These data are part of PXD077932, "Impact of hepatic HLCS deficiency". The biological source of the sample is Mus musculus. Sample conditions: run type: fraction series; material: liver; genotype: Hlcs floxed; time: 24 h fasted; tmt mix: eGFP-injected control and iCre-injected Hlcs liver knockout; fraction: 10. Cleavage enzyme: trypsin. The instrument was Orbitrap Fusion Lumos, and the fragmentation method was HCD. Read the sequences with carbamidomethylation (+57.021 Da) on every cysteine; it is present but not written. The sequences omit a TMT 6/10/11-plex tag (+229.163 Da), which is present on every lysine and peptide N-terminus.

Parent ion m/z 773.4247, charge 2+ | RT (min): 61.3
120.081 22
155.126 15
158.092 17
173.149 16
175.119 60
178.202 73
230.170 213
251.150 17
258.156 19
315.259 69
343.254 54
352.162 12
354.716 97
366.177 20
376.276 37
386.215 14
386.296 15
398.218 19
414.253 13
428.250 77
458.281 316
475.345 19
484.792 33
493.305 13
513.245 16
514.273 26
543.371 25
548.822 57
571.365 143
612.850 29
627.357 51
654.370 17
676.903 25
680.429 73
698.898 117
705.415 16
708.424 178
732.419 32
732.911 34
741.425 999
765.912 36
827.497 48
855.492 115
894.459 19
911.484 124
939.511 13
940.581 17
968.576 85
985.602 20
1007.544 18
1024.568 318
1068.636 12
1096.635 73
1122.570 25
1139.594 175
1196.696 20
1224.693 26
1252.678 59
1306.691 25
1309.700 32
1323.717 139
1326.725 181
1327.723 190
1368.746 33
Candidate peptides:
1. IDLHFLQQM[+15.9949]R 99%
Modified residues: oxidation on M9; Molecular formula: C66[13C]4H113N18[15N]O18S; Error: +0.8 ppm; Intensity explained: 72%; Neutral mass: 1544.835 Da; Residues whose order the peaks leave open: none
Identified fragments: immonium F = 120.081, y(1)-NH3 = 158.092, y(1) = 175.119, intact tag = 230.170, y(2)-CH4SO = 258.156, a(1) = 315.259, b(1) = 343.254, int(DLH) = 366.177, y(3)-CH4SO = 386.215, int(LHF) = 398.218, b(5) 2+ = 428.250, b(2) = 458.281, b(6) 2+ = 484.792, int(DLHF) = 513.245, y(4)-CH4SO = 514.273, a(3) = 543.371, b(7) 2+ = 548.822, b(3) = 571.365, b(8) 2+ = 612.850, y(5)-CH4SO = 627.357, a(4) = 680.429, b(4) = 708.424, prec-CH4SO 2+ = 741.425, a(5) = 827.497, b(5) = 855.492, y(7)-CH4SO = 911.484, a(6) = 940.581, b(6) = 968.576, y(8)-CH4SO = 1024.568, a(7) = 1068.636, b(7) = 1096.635, y(9)-CH4SO = 1139.594, a(8) = 1196.696, b(8) = 1224.693